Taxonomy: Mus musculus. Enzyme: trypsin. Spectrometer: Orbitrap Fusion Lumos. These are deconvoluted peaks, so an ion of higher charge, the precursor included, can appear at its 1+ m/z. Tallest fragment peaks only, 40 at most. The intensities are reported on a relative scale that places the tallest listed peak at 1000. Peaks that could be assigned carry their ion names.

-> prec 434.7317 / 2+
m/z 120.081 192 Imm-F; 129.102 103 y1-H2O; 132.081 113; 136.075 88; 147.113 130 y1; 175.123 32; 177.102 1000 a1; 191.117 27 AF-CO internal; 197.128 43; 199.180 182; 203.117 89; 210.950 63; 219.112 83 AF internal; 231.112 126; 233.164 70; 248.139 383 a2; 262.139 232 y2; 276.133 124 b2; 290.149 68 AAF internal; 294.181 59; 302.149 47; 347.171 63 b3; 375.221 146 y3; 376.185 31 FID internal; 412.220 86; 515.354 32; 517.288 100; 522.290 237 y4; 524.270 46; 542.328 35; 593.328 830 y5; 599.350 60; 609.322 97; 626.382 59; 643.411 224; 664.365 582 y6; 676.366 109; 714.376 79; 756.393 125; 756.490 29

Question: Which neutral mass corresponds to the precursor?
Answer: Multiplying (m/z − 1.00728) by 2 gives a neutral mass of 867.449 Da.

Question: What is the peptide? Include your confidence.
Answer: [Carbamidomethyl]-FAAFIDK - high, 85%; else something else - very low, 15%

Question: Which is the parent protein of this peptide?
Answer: Keratin, type II cuticular Hb1 (Krt81, Q9ERE2), residues 117 to 123 (other genes whose proteins hold it: 4).

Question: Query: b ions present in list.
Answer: b2 and b3.

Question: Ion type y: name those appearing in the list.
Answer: y1, y2, y3, y4, y5 and y6.

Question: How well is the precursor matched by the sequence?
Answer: Calculated m/z 434.7318 implies an error of -0.2 ppm.